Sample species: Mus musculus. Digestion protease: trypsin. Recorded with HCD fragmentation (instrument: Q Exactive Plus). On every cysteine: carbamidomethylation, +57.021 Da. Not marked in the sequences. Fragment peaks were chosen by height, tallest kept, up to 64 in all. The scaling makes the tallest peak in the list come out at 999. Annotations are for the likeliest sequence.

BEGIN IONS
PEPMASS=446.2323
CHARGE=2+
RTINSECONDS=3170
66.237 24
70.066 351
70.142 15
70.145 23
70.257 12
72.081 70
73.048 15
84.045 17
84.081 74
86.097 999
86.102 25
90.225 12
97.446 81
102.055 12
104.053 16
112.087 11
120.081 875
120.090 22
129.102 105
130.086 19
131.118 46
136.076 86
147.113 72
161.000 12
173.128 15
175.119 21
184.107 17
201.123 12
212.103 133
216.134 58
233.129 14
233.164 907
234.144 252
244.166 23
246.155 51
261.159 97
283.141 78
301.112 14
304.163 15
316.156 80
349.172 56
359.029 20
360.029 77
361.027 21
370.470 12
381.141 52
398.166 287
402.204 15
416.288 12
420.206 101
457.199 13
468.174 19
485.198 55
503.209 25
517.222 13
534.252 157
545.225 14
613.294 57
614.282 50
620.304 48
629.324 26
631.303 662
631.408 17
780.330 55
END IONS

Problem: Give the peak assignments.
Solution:
* 70.066 = immonium P
* 84.081 = immonium K-NH3
* 86.097 = immonium L/I
* 120.081 = immonium F
* 129.102 = y(1)-H2O
* 130.086 = y(1)-NH3
* 147.113 = y(1)
* 184.107 = PN-CO internal
* 212.103 = PN internal
* 216.134 = y(2)-H2O
* 233.164 = a(2)
* 234.144 = y(2)
* 261.159 = b(2)
* 283.141 = PNA internal
* 301.112 = NAD internal
* 316.156 = y(6)++
* 349.172 = y(3)
* 398.166 = PNAD internal
* 420.206 = y(4)
* 485.198 = PNADS internal
* 517.222 = y(5)-NH3
* 534.252 = y(5)
* 613.294 = y(6)-H2O
* 614.282 = y(6)-NH3
* 631.303 = y(6)

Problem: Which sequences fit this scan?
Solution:
1. LFPNADSK (confidence 99%)

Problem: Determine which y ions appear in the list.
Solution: y1, y2, y3, y4, y5 and y6.

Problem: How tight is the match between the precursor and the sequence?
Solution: +0.3 ppm, based on a calculated m/z of 446.2322.